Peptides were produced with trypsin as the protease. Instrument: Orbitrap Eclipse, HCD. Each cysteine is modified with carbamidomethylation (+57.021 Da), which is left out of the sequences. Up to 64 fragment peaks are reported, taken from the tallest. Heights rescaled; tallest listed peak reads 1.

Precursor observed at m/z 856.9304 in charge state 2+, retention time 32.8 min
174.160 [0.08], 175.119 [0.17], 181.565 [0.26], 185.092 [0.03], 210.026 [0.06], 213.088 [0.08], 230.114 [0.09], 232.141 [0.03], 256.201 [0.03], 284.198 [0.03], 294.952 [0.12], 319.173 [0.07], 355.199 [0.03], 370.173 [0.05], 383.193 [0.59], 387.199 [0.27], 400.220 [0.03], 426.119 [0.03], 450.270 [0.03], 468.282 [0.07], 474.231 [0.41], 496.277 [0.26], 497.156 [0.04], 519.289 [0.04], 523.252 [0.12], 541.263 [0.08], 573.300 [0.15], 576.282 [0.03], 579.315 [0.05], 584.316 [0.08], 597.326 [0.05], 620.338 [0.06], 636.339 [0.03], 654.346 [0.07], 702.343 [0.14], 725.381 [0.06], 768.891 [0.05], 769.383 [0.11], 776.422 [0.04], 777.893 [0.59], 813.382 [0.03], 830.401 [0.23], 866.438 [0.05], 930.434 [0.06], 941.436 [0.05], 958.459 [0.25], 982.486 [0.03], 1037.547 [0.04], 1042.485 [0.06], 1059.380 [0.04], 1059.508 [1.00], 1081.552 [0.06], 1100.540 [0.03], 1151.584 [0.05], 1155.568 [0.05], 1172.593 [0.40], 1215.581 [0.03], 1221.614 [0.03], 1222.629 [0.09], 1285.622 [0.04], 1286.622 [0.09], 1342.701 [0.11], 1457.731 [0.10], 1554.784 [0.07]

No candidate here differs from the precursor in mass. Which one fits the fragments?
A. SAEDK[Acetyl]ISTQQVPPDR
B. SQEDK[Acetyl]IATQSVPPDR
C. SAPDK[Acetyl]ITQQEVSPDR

C, peptide SAPDK[Acetyl]ITQQEVSPDR. Match counts for b and y ions: 4 for A, 2 for B and 15 for C.

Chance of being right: 99%
Peak assignments:
y1	175.119
internal-SP	185.092
internal-PD	213.088
internal-TQ	230.114
internal-K[Acetyl]I-CO	256.201
internal-K[Acetyl]I	284.198
y3-NH3	370.173
internal-PDK[Acetyl]	383.193
y3	387.199
y4	474.231
internal-PDK[Acetyl]I	496.277
b5-H2O	523.252
b5	541.263
y5	573.300
internal-PDK[Acetyl]IT	597.326
b6-H2O	636.339
b6	654.346
y6	702.343
internal-PDK[Acetyl]ITQ	725.381
y13-H2O 2+	768.891
y13-NH3 2+	769.383
y13 2+	777.893
y7-NH3	813.382
y7	830.401
y8-NH3	941.436
y8	958.459
y9-NH3	1042.485
y9	1059.508
y10-NH3	1155.568
y10	1172.593
b11-H2O	1221.614
y11	1342.701
y12	1457.731
y13	1554.784